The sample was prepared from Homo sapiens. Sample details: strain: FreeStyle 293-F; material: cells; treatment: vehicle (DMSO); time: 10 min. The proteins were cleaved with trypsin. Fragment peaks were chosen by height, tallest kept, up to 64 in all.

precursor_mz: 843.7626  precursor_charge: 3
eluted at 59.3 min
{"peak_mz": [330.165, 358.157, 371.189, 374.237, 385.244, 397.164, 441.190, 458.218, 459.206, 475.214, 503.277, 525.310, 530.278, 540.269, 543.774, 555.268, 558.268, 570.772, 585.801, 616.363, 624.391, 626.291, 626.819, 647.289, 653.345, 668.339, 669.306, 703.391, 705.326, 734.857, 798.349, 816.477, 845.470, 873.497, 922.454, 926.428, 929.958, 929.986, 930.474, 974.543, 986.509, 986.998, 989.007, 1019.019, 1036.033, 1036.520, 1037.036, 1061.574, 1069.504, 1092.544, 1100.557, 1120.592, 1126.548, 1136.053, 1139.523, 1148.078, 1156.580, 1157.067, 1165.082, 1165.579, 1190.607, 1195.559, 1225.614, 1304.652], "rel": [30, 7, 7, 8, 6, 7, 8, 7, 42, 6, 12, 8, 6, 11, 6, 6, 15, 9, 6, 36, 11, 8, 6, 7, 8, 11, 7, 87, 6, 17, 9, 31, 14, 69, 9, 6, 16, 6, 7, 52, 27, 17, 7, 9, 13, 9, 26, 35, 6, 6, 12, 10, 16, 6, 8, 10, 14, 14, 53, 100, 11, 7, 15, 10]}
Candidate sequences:
#1 TVEEVLGH[+57.0215]FGVNESTGLSLEQVK (confidence 75%)
#2 another sequence or form (confidence 25%)
Annotated peaks:
b3: 330.165
int. VEE: 358.157
int. LEQ: 371.189
y3: 374.237
b4-H2O: 441.190
int. SLEQ: 458.218
b4: 459.206
y4: 503.277
a5: 530.278
b5-H2O: 540.269
b5: 558.268
y5: 616.363
b6-H2O: 653.345
y6: 703.391
b13 2+: 734.857
y7: 816.477
y8: 873.497
b8: 922.454
y17 2+: 929.958
y9: 974.543
y18 2+: 986.509
y19 2+: 1036.033
y10: 1061.574
b20-H2O 2+: 1069.504
y20 2+: 1100.557
b10: 1126.548
y21-NH3 2+: 1156.580
y21 2+: 1165.082
y21 2+ 13C: 1165.579
y11: 1190.607
b11: 1225.614
y12: 1304.652